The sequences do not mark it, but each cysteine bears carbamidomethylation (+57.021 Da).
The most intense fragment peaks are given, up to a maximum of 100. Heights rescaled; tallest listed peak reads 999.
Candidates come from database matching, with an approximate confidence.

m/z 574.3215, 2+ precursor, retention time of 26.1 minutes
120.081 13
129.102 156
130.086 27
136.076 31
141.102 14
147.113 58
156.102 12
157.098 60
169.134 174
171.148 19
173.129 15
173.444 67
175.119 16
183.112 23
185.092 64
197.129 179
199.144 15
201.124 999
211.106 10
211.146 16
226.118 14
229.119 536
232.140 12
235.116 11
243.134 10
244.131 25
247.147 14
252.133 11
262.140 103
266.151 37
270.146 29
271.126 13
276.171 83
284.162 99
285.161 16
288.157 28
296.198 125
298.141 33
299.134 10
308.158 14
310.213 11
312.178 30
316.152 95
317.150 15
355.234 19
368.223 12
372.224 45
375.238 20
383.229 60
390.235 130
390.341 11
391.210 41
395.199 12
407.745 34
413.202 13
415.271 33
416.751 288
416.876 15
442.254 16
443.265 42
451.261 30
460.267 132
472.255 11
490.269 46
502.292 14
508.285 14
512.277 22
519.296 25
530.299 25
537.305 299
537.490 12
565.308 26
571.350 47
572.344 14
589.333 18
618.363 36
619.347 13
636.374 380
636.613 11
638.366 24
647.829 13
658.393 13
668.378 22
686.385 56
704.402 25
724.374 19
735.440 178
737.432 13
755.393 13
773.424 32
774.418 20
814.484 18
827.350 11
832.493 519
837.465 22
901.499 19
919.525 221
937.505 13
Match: DLSPVVFKDK
ID confidence: 99%
Chemical formula: C53H86N12O16
Calculated mass: 1146.6285 Da
Mass error: -0.0 ppm
Cleavages seen: 8 of 9
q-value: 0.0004
Measured neutral mass: 1146.628 Da
Residues the ladder does not order: D1-L2
Explained peaks:
| m/z | ion |
|---|---|
| 120.081 | immonium F |
| 129.102 | y1-H2O |
| 130.086 | y1-NH3 |
| 147.113 | y1 |
| 157.098 | int SP-CO |
| 169.134 | int PV-CO |
| 171.148 | int VV-CO |
| 185.092 | int SP |
| 197.129 | int PV |
| 199.144 | int VV |
| 201.124 | a2 |
| 211.106 | b2-H2O |
| 229.119 | b2 |
| 244.131 | y2-H2O |
| 247.147 | int VF |
| 262.140 | y2 |
| 266.151 | int SPV-H2O |
| 276.171 | int FK |
| 284.162 | int SPV |
| 288.157 | a3 |
| 296.198 | int PVV |
| 298.141 | b3-H2O |
| 316.152 | b3 |
| 368.223 | y6++ |
| 372.224 | y3-H2O |
| 375.238 | int VFK |
| 383.229 | int SPVV |
| 390.235 | y3 |
| 407.745 | y7-H2O++ |
| 413.202 | b4 |
| 416.751 | y7++ |
| 443.265 | int PVVF |
| 451.261 | y8-H2O++ |
| 460.267 | y8++ |
| 490.269 | int VFKD |
| 512.277 | b5 |
| 519.296 | y4-H2O |
| 537.305 | y4 |
| 618.363 | y5-H2O |
| 619.347 | y5-NH3 |
| 636.374 | y5 |
| 686.385 | int PVVFKD |
| 735.440 | y6 |
| 814.484 | y7-H2O |
| 832.493 | y7 |
| 919.525 | y8 |

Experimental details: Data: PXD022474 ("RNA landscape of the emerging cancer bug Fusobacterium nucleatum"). The sample was sourced from Fusobacterium nucleatum subsp. nucleatum ATCC 23726. Proteins alkylated, acetone precipitated and trypsin digested; peptides desalted and analysed by nano LC-MS/MS on an Orbitrap Fusion with PicoView ion source. Sample details: strain: ATCC 23726. Digested with trypsin. Which instrument and fragmentation? Orbitrap Fusion and HCD.